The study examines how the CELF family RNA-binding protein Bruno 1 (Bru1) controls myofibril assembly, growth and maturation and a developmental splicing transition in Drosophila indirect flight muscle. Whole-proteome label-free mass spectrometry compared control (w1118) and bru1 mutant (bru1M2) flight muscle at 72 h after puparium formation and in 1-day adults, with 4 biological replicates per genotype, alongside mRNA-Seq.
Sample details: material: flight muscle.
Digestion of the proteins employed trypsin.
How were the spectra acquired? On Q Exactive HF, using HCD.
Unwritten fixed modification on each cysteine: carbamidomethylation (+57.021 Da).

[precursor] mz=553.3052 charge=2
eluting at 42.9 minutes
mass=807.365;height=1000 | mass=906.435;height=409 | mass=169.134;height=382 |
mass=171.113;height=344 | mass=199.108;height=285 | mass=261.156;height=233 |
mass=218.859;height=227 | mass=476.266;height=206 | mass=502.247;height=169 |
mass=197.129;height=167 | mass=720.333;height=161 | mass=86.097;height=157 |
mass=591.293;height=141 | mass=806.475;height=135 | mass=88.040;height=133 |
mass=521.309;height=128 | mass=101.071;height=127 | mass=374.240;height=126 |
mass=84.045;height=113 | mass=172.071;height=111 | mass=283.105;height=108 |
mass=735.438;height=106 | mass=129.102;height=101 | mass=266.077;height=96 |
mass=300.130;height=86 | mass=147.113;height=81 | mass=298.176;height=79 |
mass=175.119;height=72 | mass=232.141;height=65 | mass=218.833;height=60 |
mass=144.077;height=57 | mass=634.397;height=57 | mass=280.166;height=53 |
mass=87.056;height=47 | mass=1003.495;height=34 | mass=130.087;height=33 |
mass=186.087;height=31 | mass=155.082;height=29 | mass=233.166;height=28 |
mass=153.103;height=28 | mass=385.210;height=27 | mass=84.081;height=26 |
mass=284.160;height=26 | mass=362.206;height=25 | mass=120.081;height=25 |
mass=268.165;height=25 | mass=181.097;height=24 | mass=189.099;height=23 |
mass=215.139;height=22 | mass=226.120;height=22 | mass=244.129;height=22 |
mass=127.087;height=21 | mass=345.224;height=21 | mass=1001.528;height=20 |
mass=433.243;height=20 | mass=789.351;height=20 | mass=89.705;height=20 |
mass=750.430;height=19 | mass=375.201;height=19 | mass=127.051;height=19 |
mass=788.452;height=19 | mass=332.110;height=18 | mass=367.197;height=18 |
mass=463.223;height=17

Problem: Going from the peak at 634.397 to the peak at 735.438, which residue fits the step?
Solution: The observed gap, 101.041, agrees with the residue mass of threonine (T), 101.048.

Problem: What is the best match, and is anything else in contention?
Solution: NGQATLFINK, probability 99%

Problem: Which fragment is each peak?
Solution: y1+ at 147.113, y2+ at 261.156, y3+ at 374.240, y4+ at 521.309, y5+ at 634.397, y6+ at 735.438, y7+ at 806.475, b2+ at 172.071, b3+ at 300.130, y1-H2O+ at 129.102, y1-NH3+ at 130.087, y2-NH3+ at 244.129, b3-NH3+ at 283.105, a1+ at 87.056, a2+ at 144.077, internal TLF at 362.206, internal FIN at 375.201, internal ATLF at 433.243, immonium Q-NH3 at 84.045, immonium K-NH3 at 84.081, immonium L/I at 86.097, immonium Q at 101.071, immonium F at 120.081
Probable second peptide in the scan: TPVSEDMLGR [z=2] - y1+ at 175.119, b2+ at 199.108, y2+ at 232.141, b3+ at 298.176, y3+ at 345.224, b4+ at 385.210, y4+ at 476.266, y5+ at 591.293, y6+ at 720.333, y7+ at 807.365, y8+ at 906.435